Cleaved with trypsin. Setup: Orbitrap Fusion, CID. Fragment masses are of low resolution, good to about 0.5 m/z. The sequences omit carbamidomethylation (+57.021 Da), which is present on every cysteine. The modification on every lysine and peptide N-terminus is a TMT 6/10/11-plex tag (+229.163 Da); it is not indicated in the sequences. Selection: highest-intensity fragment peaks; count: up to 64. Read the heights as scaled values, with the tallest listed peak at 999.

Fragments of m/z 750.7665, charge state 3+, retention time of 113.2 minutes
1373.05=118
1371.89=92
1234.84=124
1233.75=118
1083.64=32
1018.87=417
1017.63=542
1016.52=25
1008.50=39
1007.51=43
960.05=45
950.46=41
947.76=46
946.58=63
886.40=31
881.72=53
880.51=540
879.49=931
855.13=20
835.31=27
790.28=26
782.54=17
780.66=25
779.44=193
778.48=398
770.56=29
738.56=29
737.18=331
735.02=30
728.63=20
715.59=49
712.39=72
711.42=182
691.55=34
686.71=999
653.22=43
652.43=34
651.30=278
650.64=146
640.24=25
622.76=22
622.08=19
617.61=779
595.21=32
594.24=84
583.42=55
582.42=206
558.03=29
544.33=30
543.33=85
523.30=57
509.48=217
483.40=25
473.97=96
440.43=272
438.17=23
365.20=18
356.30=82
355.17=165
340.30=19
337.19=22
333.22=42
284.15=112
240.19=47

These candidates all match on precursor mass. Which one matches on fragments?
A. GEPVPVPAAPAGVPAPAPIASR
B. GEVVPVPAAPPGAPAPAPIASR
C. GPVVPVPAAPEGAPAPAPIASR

GPVVPVPAAPEGAPAPAPIASR, choice C.

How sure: confident, 99%
Annotated peaks: 686.71 -> b13²⁺; 879.49 -> y9; 617.61 -> y13²⁺; 1017.63 -> b9; 880.51 -> y9 isotope; 778.48 -> b6; 737.18 -> y16²⁺; 440.43 -> y9²⁺; 509.48 -> b9²⁺; 582.42 -> b4; 779.44 -> b6 isotope; 711.42 -> y7; 650.64 -> b12²⁺; 1233.75 -> y13; 473.97 -> b8²⁺; 1371.89 -> b13; 543.33 -> y5; 712.39 -> y7 isotope; 946.58 -> b8; 583.42 -> b4 isotope; 947.76 -> b8 isotope; 1007.51 -> y11; 333.22 -> y3; 544.33 -> y5 isotope; 735.02 -> b14²⁺; 770.56 -> b15²⁺; 483.40 -> b3; 782.54 -> y8